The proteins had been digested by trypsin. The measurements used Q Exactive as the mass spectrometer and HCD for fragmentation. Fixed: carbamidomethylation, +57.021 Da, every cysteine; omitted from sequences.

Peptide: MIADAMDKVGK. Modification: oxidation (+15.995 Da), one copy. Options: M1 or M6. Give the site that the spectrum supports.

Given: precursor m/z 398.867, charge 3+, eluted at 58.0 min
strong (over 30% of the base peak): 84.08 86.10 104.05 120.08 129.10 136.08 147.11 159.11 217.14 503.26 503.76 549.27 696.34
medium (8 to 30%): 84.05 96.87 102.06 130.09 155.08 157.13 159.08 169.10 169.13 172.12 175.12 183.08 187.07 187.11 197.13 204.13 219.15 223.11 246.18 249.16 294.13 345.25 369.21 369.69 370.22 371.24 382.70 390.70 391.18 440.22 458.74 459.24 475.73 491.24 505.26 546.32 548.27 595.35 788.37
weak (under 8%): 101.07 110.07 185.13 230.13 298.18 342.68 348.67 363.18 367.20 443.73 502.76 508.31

Assigned site M6: MIADAM[Oxidation]DKVGK. The modification must be on M6, not on M1, to fit y7^2+ at 382.70, y8^2+ at 440.22 and y9^2+ at 475.73.

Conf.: high
Labelled peaks: [(84.08, "imm. K-NH3"), (86.10, "imm. L/I"), (104.05, "imm. M"), (129.10, "y1-H2O"), (130.09, "y1-NH3"), (147.11, "y1"), (187.11, "y2-NH3"), (204.13, "y2"), (217.14, "a2"), (382.70, "y7^2+"), (440.22, "y8^2+"), (443.73, "y9-CH4SO^2+"), (475.73, "y9^2+"), (546.32, "y5")]